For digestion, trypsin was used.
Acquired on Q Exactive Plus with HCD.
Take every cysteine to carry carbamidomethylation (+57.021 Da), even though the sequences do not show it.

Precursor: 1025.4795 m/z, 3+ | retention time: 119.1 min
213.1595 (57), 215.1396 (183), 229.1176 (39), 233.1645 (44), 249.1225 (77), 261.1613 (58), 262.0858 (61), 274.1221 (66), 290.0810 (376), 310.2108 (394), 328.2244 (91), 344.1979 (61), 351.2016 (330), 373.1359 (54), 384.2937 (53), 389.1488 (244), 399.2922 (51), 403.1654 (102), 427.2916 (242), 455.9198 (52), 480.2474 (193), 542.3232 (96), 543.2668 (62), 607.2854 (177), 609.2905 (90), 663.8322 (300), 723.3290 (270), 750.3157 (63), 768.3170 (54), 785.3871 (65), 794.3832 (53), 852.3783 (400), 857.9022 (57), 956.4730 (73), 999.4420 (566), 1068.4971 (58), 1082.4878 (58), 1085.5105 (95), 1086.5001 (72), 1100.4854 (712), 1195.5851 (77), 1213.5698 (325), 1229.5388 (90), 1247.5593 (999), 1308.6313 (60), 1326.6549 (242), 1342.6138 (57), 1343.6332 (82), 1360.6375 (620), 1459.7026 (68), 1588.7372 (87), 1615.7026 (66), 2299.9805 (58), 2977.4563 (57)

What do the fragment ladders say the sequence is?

For the precursor at m/z 1025.4795 in charge state 3+, the neutral mass is 3073.417 Da.

The y series is read from the C-terminus and starts from water plus a proton (19.018):
y? 351.2016: +332.1838 = an open gap
y? 480.2474: +129.0458 = E
y? 609.2905: +129.0431 = E
y? 723.3290: +114.0385 = N
y? 852.3783: +129.0493 = E
y? 999.4420: +147.0637 = F
y? 1100.4854: +101.0434 = T
y? 1247.5593: +147.0739 = F
y? 1360.6375: +113.0782 = L/I
y? 1459.7026: +99.0651 = V
y? 1588.7372: +129.0346 = E
From the last y ion to the intact peptide (MH+): 1485.69 = an open gap

b ions read from the N-terminal end; the starting point is a proton (1.007):
b2 215.1396: +214.1323 = possibly L/I + T (order not shown)
b3 328.2244: +113.0848 = L/I
b4 427.2916: +99.0672 = V
b5 542.3232: +115.0316 = D
b? 956.4730: +414.1498 = an open gap
b? 1085.5105: +129.0375 = E
b? 1213.5698: +128.0593 = Q
b? 1326.6549: +113.0851 = L/I

Across the two ladders, b 1326.6549 to the complement of y 1588.7372: 160.04 = C(+57.02)

From these steps alone: <214.1323>LVD<414.1498>EQLCEVLFTFENEE<332.1838>. L stands for leucine or isoleucine, which have the same mass.

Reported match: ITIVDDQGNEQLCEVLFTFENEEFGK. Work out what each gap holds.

214.1323: IT, 214.132 by calculation
414.1498: DQGN, 414.150 by calculation
332.1838: FGK, 332.185 by calculation
Total: 3073.423 Da calculated, 3073.417 Da from the precursor.

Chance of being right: 0.99
Labelled peaks: y3 351.2016; y4 480.2474; y5 609.2905; y6 723.3290; y7 852.3783; y8 999.4420; y9 1100.4854; y10 1247.5593; y11 1360.6375; y12 1459.7026; y13 1588.7372; b2 215.1396; b3 328.2244; b4 427.2916; b5 542.3232; b9 956.4730; b10 1085.5105; b11 1213.5698; b12 1326.6549; b14 1615.7026; y9-H2O 1082.4878; y10-H2O 1229.5388; y11-H2O 1342.6138; y11-NH3 1343.6332; b3-H2O 310.2108; b10-NH3 1068.4971; b12-H2O 1308.6313; int IV 213.1595; int EV 229.1176; int LF-CO 233.1645; int FT 249.1225; int LF 261.1613; int CE-CO 262.0858; int LC 274.1221; int CE 290.0810; int ENE 373.1359; int CEV 389.1488; int LCE 403.1654